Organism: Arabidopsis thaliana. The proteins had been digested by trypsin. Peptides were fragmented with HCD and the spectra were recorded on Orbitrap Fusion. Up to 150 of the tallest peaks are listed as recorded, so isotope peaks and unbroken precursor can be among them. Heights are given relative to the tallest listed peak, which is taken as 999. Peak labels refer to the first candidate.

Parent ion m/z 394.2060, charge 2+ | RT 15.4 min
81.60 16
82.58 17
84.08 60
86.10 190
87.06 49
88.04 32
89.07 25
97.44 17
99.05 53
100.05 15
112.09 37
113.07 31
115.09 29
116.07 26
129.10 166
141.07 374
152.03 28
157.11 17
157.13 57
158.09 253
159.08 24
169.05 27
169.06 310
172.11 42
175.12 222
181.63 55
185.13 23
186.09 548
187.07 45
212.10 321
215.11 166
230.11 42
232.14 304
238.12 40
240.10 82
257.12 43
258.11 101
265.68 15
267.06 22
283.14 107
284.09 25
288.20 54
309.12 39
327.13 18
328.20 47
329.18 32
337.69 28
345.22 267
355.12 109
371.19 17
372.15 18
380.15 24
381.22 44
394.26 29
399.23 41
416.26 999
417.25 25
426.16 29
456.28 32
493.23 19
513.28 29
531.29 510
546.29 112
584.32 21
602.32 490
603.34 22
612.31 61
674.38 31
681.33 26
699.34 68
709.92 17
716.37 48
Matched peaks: 86.10 [Imm-L/I] | 87.06 [Imm-N] | 88.04 [Imm-D] | 112.09 [Imm-R-NH3] | 157.11 [y1-H2O] | 157.13 [int. AI-CO] | 158.09 [a2] | 159.08 [int. AD-CO] | 169.06 [b2-NH3] | 175.12 [y1] | 185.13 [int. AI] | 186.09 [b2] | 187.07 [int. AD] | 215.11 [y2-NH3] | 232.14 [y2] | 240.10 [b3-NH3] | 257.12 [b3] | 258.11 [int. ADA] | 328.20 [y3-NH3] | 345.22 [y3] | 355.12 [b4-NH3] | 371.19 [int. ADAI] | 372.15 [b4] | 399.23 [y4-NH3] | 416.26 [y4] | 426.16 [b5-NH3] | 513.28 [y5-H2O] | 531.29 [y5] | 602.32 [y6] | 699.34 [y7-NH3] | 716.37 [y7]
Peptide: ANADAIGR
Conf.: very high
Chemical formula: C31H54N12O12
Mass error: -1.2 ppm
Intensity explained: 70%
Bonds covered: 7 of 7
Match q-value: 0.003
Observed mass: 786.397 Da
Cleavage: one end was not made by the enzyme
Order not shown by the fragments: none